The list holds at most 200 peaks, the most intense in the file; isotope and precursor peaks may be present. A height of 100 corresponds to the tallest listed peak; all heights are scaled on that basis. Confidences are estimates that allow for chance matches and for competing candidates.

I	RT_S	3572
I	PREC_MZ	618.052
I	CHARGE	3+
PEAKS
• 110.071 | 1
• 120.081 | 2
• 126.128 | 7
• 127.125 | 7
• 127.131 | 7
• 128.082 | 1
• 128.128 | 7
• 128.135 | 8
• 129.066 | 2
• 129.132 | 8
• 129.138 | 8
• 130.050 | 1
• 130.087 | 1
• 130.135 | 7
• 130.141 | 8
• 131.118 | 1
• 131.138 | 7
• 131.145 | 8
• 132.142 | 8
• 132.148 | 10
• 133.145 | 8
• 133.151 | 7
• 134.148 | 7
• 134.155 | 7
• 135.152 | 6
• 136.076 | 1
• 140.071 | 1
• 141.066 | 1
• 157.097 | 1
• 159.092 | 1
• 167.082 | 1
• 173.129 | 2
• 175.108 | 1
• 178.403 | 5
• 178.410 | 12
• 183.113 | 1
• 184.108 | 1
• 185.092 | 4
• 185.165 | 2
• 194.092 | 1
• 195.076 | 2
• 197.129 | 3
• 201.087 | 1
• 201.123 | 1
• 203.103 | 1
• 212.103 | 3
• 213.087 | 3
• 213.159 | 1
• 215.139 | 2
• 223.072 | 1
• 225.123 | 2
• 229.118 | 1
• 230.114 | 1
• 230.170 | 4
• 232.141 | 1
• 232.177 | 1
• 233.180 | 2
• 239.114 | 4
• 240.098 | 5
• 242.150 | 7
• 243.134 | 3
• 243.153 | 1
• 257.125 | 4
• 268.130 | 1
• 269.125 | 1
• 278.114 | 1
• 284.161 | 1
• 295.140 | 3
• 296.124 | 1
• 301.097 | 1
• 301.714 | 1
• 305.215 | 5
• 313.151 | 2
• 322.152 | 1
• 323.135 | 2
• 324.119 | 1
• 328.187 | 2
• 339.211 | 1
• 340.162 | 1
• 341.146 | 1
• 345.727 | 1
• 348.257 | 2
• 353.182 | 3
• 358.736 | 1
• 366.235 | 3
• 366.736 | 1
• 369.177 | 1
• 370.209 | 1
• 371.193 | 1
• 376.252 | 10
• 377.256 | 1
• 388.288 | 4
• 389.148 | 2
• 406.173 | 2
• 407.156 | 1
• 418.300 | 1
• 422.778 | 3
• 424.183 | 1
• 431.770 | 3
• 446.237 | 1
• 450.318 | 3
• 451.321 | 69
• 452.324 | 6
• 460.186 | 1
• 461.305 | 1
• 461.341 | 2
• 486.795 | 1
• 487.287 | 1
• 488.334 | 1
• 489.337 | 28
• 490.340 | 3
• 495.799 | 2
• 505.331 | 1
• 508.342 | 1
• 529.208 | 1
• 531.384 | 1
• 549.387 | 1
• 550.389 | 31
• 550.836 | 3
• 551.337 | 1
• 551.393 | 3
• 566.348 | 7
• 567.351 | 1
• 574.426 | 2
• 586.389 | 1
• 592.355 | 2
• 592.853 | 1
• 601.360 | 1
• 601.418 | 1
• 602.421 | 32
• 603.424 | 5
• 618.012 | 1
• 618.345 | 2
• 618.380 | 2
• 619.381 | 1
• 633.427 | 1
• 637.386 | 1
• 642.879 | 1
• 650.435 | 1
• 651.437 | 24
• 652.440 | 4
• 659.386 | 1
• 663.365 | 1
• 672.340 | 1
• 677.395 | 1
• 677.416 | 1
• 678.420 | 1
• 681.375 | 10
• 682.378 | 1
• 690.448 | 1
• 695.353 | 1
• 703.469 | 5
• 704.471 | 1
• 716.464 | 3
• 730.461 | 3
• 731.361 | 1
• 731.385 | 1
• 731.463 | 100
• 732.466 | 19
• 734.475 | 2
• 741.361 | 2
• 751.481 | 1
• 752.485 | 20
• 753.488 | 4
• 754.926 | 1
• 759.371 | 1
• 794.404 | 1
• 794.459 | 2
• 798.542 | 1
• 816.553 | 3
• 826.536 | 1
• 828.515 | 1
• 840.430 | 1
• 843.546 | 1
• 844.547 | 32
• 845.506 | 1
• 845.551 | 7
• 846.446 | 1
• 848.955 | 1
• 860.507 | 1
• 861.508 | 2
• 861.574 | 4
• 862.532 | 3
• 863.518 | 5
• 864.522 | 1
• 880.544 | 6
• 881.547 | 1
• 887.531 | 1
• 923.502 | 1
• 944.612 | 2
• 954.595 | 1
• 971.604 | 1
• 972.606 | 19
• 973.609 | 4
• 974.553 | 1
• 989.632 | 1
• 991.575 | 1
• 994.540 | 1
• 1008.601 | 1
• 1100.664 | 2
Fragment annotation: 451.321 = y1 +K(+304.21) | 550.389 = y2 +V | 651.437 = y3 +T | 752.485 = y4 +T | 880.544 = y5 +Q | 1008.601 = y6 +Q | 376.252 = b1 +(+304.21)-A | 489.337 = b2 +L | 602.421 = b3 +L | 731.463 = b4 +E | 844.547 = b5 +L | 972.606 = b6 +Q | 1100.664 = b7 +Q | 633.427 = y3-H2O | 734.475 = y4-H2O | 862.532 = y5-H2O | 863.518 = y5-NH3 | 431.770 = y5-H2O^2+ | 991.575 = y6-NH3 | 495.799 = y6-H2O^2+ | 826.536 = b5-H2O | 954.595 = b6-H2O | 348.257 = a1 | 461.341 = a2 | 574.426 = a3 | 703.469 = a4 | 816.553 = a5 | 944.612 = a6 | 173.129 = internal-TV-CO | 175.108 = internal-TT-CO | 183.113 = internal-TV-H2O | 185.092 = internal-TT-H2O | 201.123 = internal-TV | 203.103 = internal-TT | 212.103 = internal-QT-H2O | 215.139 = internal-LE-CO | 225.123 = internal-LE-H2O | 230.114 = internal-QT | 242.150 = internal-LQ | 243.134 = internal-LE | 257.125 = internal-QQ | 353.182 = internal-ELQ-H2O | 370.209 = internal-LQQ | 371.193 = internal-ELQ | 305.215 = intact tag | 126.128 = reporter | 127.125 = reporter | 127.131 = reporter | 128.128 = reporter | 128.135 = reporter | 129.132 = reporter | 129.138 = reporter | 130.135 = reporter | 130.141 = reporter | 131.138 = reporter | 131.145 = reporter | 132.142 = reporter | 132.148 = reporter | 133.145 = reporter | 133.151 = reporter | 134.148 = reporter | 134.155 = reporter | 135.152 = reporter | 243.153 = internal-LQ M+1 | 377.256 = b1 M+1 | 452.324 = y1 M+1 | 490.340 = b2 M+1 | 551.393 = y2 M+1 | 603.424 = b3 M+1 | 652.440 = y3 M+1 | 704.471 = a4 M+1 | 732.466 = b4 M+1 | 753.488 = y4 M+1 | 845.551 = b5 M+1 | 864.522 = y5-NH3 M+1 | 881.547 = y5 M+1 | 973.609 = b6 M+1
Potential peptides:
1. (+304.21)-ALLELQQTTVK(+304.21) [0.99]
PTMs: a TMTpro tag on the N-terminus and a TMTpro tag on K11
Elemental formula: C71[13C]14H148N16[15N]4O24
Monoisotopic mass: 1851.1326 Da
Intensity explained: 78%
Bond coverage: 10 of 10
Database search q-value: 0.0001
Protein match: BRCA2-interacting transcriptional repressor EMSY (EMSY, Q7Z589)
Protein's organism: Homo sapiens
Order taken from the database: none

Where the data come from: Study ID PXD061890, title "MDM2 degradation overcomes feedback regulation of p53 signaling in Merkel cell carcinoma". Source organism: Homo sapiens. The enzyme used for digestion was trypsin. Fragmentation: HCD; instrument: Orbitrap Fusion Lumos.